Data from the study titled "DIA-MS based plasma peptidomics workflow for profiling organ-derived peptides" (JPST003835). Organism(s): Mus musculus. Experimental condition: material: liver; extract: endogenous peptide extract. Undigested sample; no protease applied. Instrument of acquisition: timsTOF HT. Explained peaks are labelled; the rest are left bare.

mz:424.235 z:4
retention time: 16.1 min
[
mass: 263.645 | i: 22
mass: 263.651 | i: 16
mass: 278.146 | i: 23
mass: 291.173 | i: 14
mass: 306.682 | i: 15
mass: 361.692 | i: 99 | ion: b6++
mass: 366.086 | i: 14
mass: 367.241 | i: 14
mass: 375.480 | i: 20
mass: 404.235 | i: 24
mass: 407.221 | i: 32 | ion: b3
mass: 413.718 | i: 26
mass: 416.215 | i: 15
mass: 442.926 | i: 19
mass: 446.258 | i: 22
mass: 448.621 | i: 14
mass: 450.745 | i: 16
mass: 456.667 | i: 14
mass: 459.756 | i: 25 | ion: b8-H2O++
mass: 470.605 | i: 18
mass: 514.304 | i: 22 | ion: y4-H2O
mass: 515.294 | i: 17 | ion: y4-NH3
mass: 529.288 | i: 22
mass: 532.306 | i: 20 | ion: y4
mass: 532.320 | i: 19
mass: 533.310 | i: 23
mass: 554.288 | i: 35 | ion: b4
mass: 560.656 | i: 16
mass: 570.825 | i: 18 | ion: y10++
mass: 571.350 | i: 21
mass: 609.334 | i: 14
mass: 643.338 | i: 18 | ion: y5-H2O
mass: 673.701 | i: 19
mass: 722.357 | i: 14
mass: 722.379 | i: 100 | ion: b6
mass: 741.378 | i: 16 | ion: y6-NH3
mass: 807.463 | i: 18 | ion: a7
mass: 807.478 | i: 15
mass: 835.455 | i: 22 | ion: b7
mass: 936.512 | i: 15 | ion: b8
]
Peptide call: (ac)-AHRFPALTPEQKKE, 0.90
Chemical formula: C76H120N22O22 | Calculated mass: 1692.8948 Da | Explained intensity: 49% | Cleavages seen: 6 of 13 | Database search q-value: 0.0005 | Protein's organism: Mus musculus | Precursor neutral mass: 1692.911 Da | Order not shown by the fragments: A1-R3, P5-A6, P9-E10, Q11-E14